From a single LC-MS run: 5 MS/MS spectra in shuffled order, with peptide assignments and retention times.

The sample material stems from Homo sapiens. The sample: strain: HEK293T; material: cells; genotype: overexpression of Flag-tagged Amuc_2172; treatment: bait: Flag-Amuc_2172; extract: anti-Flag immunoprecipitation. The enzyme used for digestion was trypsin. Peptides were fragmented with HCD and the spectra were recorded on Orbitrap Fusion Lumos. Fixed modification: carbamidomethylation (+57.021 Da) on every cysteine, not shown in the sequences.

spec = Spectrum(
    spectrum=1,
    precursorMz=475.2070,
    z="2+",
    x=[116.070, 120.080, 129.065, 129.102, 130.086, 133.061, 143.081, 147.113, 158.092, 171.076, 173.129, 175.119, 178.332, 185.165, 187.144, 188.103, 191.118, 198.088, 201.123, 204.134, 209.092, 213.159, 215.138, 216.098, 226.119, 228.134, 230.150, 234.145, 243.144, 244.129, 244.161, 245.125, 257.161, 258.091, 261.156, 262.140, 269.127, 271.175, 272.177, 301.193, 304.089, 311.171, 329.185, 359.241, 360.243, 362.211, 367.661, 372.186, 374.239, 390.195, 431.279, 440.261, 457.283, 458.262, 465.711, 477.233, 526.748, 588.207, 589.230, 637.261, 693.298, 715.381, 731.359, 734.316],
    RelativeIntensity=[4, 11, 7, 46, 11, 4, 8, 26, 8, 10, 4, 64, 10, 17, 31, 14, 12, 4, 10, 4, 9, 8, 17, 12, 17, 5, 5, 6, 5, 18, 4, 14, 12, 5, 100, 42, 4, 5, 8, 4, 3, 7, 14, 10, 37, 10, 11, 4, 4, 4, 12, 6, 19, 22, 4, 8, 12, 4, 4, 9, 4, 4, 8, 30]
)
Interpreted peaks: 129.102 y1-H2O, 130.086 y1-NH3, 147.113 y1, 188.103 a2, 198.088 b2-H2O, 216.098 b2, 243.144 y2-H2O, 244.129 y2-NH3, 261.156 y2, 367.661 y6^2, 372.186 y3-H2O, 390.195 y3, 477.233 y4, 588.207 PCSEN internal, 637.261 y5, 734.316 y6
Match: NTPCSENK
Match probability: 99%
Elution time: 4.6 minutes

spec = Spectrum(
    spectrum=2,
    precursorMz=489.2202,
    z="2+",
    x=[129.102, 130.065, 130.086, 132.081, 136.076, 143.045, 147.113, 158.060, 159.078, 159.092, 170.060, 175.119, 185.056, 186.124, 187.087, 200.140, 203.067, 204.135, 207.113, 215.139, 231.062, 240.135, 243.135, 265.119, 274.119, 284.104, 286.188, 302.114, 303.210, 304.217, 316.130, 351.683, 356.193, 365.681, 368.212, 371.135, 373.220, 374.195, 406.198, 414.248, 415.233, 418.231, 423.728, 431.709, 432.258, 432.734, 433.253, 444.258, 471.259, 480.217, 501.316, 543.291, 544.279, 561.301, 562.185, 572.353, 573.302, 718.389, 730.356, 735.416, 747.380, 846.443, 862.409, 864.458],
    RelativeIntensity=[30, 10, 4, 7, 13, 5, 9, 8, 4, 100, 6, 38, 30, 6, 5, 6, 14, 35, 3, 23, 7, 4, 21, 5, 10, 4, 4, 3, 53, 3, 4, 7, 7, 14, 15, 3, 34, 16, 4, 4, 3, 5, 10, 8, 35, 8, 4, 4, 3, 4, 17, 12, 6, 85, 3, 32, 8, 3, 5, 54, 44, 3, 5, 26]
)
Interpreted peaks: 159.092 imm W, 175.119 y1, 203.067 a2, 231.062 b2, 274.119 DW-CO internal, 286.188 y2-NH3, 302.114 DW internal, 316.130 WE internal, 365.681 y5-NH3^2, 374.195 y5^2, 414.248 y3-H2O, 415.233 y3-NH3, 431.709 y6^2, 432.258 y3, 480.217 prec-H2O^2, 543.291 y4-H2O, 544.279 y4-NH3, 561.301 y4, 730.356 y5-NH3, 747.380 y5, 862.409 y6
Match: DDWEEKR
Match probability: 99%
Probably mixed in: IEYAKPTR (2+), giving 243.135 b2, 373.220 y3, 406.198 b3, 501.316 y4, 572.353 y5, 735.416 y6, 864.458 y7
Elution time: 18.4 minutes

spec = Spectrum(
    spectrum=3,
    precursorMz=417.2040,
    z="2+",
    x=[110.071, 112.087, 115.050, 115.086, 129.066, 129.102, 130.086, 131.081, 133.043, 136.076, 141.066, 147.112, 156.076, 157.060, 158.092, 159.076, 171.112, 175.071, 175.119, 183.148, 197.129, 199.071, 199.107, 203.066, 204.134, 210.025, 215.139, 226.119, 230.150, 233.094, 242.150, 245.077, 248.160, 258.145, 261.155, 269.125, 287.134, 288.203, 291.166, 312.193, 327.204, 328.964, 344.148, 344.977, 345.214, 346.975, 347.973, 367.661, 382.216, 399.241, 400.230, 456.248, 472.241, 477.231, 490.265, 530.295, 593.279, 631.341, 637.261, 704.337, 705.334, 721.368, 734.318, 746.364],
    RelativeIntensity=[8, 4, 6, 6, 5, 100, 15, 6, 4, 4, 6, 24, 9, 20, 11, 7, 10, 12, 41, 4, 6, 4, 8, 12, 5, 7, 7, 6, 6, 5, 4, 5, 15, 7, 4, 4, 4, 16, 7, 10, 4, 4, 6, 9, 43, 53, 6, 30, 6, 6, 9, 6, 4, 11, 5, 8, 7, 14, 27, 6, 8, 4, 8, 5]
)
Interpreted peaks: 129.102 y1-H2O, 130.086 y1-NH3, 147.112 y1, 175.071 a2, 203.066 b2, 230.150 y2-H2O, 248.160 y2, 269.125 TGQ-H2O internal, 287.134 TGQ internal, 327.204 y3-H2O, 345.214 y3, 456.248 y4-NH3, 530.295 y5, 631.341 y6, 746.364 y7
Match: SDTGQPTK
Match probability: 99%
Elution time: 2.0 minutes

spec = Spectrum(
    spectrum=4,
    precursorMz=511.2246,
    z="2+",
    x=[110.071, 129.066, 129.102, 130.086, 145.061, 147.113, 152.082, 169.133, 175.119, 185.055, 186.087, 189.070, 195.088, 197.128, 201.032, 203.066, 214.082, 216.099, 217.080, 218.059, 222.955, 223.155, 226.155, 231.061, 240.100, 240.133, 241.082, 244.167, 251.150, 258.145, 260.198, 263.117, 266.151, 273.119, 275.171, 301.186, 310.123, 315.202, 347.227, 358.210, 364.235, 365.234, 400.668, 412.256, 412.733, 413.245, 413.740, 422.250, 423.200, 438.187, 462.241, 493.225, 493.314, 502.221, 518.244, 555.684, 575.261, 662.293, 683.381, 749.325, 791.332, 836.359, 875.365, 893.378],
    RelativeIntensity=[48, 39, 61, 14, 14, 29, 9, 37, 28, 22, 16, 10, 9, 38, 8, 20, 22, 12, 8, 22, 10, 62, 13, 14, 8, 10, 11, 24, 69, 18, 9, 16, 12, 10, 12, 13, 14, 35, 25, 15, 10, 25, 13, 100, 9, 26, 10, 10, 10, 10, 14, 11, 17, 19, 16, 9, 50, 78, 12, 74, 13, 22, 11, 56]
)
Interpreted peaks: 129.066 b2, 129.102 y1-H2O, 130.086 y1-NH3, 147.113 y1, 186.087 b3, 216.099 AGS internal, 226.155 y2-H2O, 244.167 y2, 273.119 b4, 301.186 y3, 358.210 y4, 438.187 y10-H2O^2, 502.221 prec-H2O^2, 518.244 y5, 575.261 y6, 662.293 y7, 749.325 y8, 836.359 y9, 875.365 y10-H2O, 893.378 y10
Match: GAGSSSGCGGPK
Match probability: 99%
Elution time: 5.1 minutes

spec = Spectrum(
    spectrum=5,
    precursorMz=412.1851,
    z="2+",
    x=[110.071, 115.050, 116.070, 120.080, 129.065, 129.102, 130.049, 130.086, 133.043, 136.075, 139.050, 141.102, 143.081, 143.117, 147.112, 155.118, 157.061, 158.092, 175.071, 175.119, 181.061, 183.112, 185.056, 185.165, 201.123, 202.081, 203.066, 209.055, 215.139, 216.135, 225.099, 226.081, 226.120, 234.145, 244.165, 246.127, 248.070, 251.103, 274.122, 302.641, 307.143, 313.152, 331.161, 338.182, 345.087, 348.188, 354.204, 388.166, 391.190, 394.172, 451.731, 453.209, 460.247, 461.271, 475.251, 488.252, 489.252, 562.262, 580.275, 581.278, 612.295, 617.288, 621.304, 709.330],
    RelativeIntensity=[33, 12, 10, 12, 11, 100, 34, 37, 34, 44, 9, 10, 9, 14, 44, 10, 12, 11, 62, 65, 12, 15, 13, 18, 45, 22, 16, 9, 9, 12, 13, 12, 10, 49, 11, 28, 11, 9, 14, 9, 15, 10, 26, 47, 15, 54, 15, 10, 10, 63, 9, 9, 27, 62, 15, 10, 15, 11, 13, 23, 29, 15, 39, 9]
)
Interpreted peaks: 129.102 y1-H2O, 130.086 y1-NH3, 133.043 imm C(cam), 147.112 y1, 175.071 a2, 185.056 b2-H2O, 203.066 b2, 216.135 y2-H2O, 234.145 y2, 302.641 y5-NH3^2, 331.161 y3-NH3, 345.087 b3-H2O, 348.188 y3, 388.166 CLN internal, 461.271 y4, 621.304 y5
Match: DSCLNSK
Match probability: 98%
Elution time: 11.4 minutes